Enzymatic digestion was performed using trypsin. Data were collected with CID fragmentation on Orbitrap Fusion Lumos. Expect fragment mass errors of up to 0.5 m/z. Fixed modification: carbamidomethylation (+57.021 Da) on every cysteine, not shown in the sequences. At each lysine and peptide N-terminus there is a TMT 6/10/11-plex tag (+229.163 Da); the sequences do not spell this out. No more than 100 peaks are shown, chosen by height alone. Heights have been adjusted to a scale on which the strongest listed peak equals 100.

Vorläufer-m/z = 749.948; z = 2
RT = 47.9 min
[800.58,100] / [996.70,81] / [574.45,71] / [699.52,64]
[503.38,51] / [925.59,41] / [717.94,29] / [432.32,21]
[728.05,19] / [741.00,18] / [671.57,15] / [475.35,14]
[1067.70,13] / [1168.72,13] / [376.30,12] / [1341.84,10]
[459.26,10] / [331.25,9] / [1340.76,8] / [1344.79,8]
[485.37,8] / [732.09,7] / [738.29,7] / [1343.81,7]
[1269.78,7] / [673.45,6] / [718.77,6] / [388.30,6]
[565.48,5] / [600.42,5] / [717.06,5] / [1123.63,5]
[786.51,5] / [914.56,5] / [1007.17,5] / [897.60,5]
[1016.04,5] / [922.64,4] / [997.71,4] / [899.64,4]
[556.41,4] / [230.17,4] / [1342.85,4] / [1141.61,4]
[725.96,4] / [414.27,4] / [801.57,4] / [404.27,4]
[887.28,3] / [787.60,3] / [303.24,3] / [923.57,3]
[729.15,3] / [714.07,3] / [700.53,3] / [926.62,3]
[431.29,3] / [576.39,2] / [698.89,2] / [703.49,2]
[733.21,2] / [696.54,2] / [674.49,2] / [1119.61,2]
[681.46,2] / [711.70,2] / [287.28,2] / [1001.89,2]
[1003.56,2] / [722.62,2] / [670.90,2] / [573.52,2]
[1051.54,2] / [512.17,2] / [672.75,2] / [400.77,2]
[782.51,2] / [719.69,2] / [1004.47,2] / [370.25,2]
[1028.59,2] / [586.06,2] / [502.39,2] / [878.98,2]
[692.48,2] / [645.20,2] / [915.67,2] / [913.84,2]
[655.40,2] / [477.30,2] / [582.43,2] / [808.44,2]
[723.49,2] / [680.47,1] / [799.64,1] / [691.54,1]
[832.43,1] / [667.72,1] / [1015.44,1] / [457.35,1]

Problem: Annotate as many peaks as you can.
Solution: 376.30 = y1; 574.45 = y3; 703.49 = y4; 800.58 = y5; 400.77 = y5^2; 899.64 = y6; 996.70 = y7; 1067.70 = y8; 1168.72 = y9; 331.25 = b1; 432.32 = b2; 503.38 = b3; 600.42 = b4; 699.52 = b5; 925.59 = b7; 1123.63 = b9; 556.41 = y3-H2O; 414.27 = b2-H2O; 485.37 = b3-H2O; 582.43 = b4-H2O; 681.46 = b5-H2O; 303.24 = a1; 404.27 = a2; 475.35 = a3; 671.57 = a5; 897.60 = a7; 741.00 = prec-H2O^2; 700.53 = b5+i; 801.57 = y5+i; 926.62 = b7+i; 997.71 = y7+i

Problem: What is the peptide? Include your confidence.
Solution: TTAPVPEPTK, almost certain, 99%

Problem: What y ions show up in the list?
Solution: y1, y3, y4, y5, y6, y7, y8 and y9.

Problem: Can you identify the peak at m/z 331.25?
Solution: Ion b1 is the peak at m/z 331.25: the first residue (T), charge 1+.